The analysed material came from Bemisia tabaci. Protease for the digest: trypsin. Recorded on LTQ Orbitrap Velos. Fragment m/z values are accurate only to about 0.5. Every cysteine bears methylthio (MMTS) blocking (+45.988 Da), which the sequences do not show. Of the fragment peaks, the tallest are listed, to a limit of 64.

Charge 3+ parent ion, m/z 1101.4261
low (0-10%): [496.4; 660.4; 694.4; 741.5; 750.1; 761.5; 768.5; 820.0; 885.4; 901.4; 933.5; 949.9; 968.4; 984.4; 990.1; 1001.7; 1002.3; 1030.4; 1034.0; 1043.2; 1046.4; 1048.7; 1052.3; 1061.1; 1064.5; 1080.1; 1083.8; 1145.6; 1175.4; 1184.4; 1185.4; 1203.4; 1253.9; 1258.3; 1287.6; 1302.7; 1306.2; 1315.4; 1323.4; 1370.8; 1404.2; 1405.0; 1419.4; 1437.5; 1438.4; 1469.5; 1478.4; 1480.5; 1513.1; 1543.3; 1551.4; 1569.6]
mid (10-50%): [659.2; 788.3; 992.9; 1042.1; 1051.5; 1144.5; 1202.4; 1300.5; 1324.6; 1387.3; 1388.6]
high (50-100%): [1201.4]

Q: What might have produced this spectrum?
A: GSGPNIELCEECINSCQSVGNELEYCEAK
Confidence: 99%

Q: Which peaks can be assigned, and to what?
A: y5 (659.2), y6 (788.3), y7 (901.4), y8 (1030.4), y9 (1144.5), y10 (1201.4), y11 (1300.5), y12^2 (694.4), y16^2 (933.5), y17^2 (990.1), y18^2 (1064.5), b8 (768.5), b10 (1046.4), b11 (1175.4), b13 (1437.5), b15^2 (820.0), b19^2 (1051.5), b25^2 (1404.2), b18-H2O^2 (992.9), y22^2 or b12 (1324.6), b14 or y26^2 (1551.4), y5+i (660.4), y9+i (1145.6), y10+i (1202.4), b13+i (1438.4)

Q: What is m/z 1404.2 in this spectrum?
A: Ion b25^2 is the peak at m/z 1404.2: the first 25 residues (GSGPNIELCEECINSCQSVGNELEY), charge 2+.

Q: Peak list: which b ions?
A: b8, b10, b11, b13, b15, b19 and b25.

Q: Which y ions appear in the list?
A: y5, y6, y7, y8, y9, y10, y11, y12, y16, y17 and y18.